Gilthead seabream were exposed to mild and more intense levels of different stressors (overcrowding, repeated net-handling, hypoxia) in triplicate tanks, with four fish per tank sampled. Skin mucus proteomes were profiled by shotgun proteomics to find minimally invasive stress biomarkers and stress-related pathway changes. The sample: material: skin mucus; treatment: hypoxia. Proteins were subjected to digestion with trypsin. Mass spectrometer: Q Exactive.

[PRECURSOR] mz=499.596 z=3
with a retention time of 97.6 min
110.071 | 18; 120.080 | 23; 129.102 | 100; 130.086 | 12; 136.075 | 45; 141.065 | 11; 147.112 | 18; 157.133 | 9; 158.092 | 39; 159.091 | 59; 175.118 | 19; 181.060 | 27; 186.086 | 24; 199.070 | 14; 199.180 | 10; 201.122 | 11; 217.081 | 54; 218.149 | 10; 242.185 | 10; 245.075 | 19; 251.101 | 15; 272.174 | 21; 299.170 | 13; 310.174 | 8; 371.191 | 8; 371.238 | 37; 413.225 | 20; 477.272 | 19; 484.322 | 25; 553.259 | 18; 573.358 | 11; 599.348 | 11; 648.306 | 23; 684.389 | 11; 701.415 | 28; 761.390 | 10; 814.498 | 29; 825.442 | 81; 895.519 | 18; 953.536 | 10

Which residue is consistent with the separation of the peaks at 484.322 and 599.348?
The difference is 115.026, which corresponds to aspartate (D), residue mass 115.027.

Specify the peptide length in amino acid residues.
It has 12 residues.

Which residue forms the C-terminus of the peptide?
The residue is arginine (R).

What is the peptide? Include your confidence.
DEWLKPEDLPVR
Reliability: 0.99

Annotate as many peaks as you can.
y1-NH3 158.092
imm. W 159.091
y1 175.118
a2 217.081
int(LK) 242.185
b2 245.075
y3 371.238
y7++ 413.225
y8++ 477.272
y4 484.322
y5 599.348
y7 825.442
y8 953.536
Looks chimeric with: NALQELLAK, 2+, precursor 500.30. Ions: y1 147.112, b2 186.086, y2 218.149, b3 299.170, y5 573.358, y6 701.415, y7 814.498